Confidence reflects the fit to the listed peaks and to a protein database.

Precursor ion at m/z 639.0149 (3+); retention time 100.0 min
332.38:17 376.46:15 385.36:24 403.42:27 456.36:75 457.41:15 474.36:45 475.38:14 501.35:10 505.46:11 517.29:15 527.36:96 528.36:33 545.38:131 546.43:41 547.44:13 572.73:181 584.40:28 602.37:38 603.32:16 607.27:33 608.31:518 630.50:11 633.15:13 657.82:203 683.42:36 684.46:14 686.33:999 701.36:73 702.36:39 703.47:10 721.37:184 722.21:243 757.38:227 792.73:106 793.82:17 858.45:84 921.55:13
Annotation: 385.36 is b4-H2O+, 403.42 is b4+, 456.36 is b5-H2O+, 457.41 is b5-H2O+ isotope, 474.36 is b5+, 475.38 is b5+ isotope, 527.36 is b6-H2O+, 528.36 is b6-H2O+ isotope, 545.38 is b6+, 546.43 is b6+ isotope, 572.73 is y15+++, 584.40 is b7-H2O+, 602.37 is b7+, 603.32 is b7+ isotope, 608.31 is y9++, 657.82 is y10++, 683.42 is b8-H2O+, 684.46 is b8-H2O+ isotope, 686.33 is y11++, 701.36 is b8+, 702.36 is b8+ isotope, 721.37 is y12++, 757.38 is y13++, 792.73 is y14++, 858.45 is y15++
Peptide: SIMAAAGVPVVEGYHGK[+229.1629] 99%
Mods: a TMT 6/10/11-plex tag on K17
Calculated mass: 1914.0236 Da
Precursor error: -0.4 ppm
Share of listed intensity explained: 88%
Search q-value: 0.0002
Source protein: Methylcrotonoyl-CoA carboxylase subunit alpha, mitochondrial (Mccc1, Q99MR8)
Protein positions: 164-180
Precursor neutral mass: 1914.023 Da
Order taken from the database: S1-I2, P9-K17

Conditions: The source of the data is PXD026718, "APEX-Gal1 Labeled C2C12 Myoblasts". The specimen is from Mus musculus. Experimental condition: strain: C2C12; material: myoblast cells; treatment: APEX-galectin-1 proximity labeling; extract: streptavidin enrichment of biotinylated proteins. The protease used was trypsin. Measured on Orbitrap Fusion (CID). Low-resolution MS/MS; allow 0.5 m/z on fragment masses.